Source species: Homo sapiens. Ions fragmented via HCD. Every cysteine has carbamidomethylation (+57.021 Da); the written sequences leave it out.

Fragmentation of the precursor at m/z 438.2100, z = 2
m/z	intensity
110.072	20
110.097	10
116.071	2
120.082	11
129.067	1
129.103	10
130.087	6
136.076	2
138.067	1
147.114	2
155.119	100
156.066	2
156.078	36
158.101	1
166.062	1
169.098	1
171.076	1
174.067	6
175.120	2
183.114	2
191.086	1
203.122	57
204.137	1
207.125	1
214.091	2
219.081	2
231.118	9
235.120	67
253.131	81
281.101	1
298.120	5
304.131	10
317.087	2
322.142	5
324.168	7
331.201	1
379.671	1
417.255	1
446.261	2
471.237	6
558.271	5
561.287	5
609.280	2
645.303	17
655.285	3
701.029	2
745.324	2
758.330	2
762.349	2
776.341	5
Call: VMSSFAPH
Confidence: 99%
Not ruled out: none found
Modifications: none; Chemical formula: C39H58N10O11S; Calculated monoisotopic mass: 874.4007 Da; Mass error: +5.4 ppm; Backbone bonds with an ion: 7 of 7; Protein: Transcription factor SOX-5 (SOX5, P35711); Residues: 97-104; Organism: Homo sapiens; Order not fixed by the main ion series: none
Assignments:
* 110.072 = imm(H)
* 120.082 = imm(F)
* 138.067 = y1-H2O
* 156.078 = y1
* 169.098 = internal AP
* 191.086 = internal MS-CO
* 203.122 = a2
* 219.081 = internal MS
* 231.118 = b2
* 235.120 = y2-H2O
* 253.131 = y2
* 304.131 = internal SSF-H2O
* 322.142 = internal SSF
* 324.168 = y3
* 379.671 = y7-H2O²⁺
* 471.237 = y4
* 558.271 = y5
* 645.303 = y6
* 758.330 = y7-H2O
* 776.341 = y7